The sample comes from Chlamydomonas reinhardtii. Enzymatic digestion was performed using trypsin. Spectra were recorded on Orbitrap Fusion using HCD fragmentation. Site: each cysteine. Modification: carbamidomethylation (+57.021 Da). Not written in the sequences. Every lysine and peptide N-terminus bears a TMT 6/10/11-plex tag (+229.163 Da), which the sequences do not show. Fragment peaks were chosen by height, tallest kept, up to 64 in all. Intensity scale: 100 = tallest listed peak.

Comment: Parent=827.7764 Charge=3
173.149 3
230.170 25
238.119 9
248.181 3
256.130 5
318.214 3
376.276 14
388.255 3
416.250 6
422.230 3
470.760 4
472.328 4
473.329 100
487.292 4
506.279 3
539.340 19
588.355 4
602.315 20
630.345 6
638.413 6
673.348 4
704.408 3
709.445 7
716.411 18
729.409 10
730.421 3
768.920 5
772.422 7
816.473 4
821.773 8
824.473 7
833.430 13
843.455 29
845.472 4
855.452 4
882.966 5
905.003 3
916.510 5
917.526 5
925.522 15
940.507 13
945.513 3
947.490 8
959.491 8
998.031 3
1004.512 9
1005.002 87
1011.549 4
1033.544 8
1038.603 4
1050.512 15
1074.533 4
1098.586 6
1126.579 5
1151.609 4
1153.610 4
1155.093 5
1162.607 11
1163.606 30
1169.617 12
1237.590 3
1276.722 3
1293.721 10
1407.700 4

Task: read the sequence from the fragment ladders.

Charge 3+ and m/z 827.7764 put the neutral mass of the precursor at 2480.307 Da.

From the C-terminus, the y series, with water plus one proton (19.018) as its origin:
y1 376.276: +357.258 = K(+229.16)
y2 473.329: +97.053 = P
y3 588.355: +115.026 = D
y5 816.473: +228.118 = a gap that fits D + L/I, or E + V (order open)
y6 945.513: +129.040 = E
Gap between the last y ion and the whole peptide (MH+): 1535.80 = a gap that this step does not resolve

b ions read from the N-terminal end; the starting point is a proton (1.007):
b1 416.250: +415.243 = W with the terminal +229.16
b2 487.292: +71.042 = A
b3 602.315: +115.023 = D
b4 673.348: +71.033 = A
b5 772.422: +99.074 = V
b7 1050.512: +278.090 = a gap that fits D + Y, or F + M, or M + M(+15.99) (order open)

Between the cleavages of b 1050.512 and y 945.513, by the precursor mass: 486.30 = a gap that fits E + K(+229.16) (order open)

So far the sequence reads WADAV<278.090><486.30>E<228.118>DPK, with masses in place of the unread parts.

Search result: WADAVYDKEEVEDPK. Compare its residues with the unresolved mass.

- YD: calculated 278.090, observed 278.090
- K(+229.16)E: calculated 486.300, observed 486.30
- VE: calculated 228.111, observed 228.118
Calculated mass 2480.304 Da; observed 2480.307 Da.

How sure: 0.99
Assignments: 230.170 is whole tag, 376.276 is y1, 388.255 is a1, 416.250 is b1, 473.329 is y2, 487.292 is b2, 588.355 is y3, 602.315 is b3, 673.348 is b4, 716.411 is y8²⁺, 768.920 is b9²⁺, 772.422 is b5, 816.473 is y5, 821.773 is precursor-H2O³⁺, 833.430 is b10²⁺, 855.452 is y10²⁺, 882.966 is b11²⁺, 905.003 is y11²⁺, 940.507 is y12²⁺, 945.513 is y6, 947.490 is b12²⁺, 998.031 is y13²⁺, 1005.002 is b13²⁺, 1033.544 is y14²⁺, 1050.512 is b7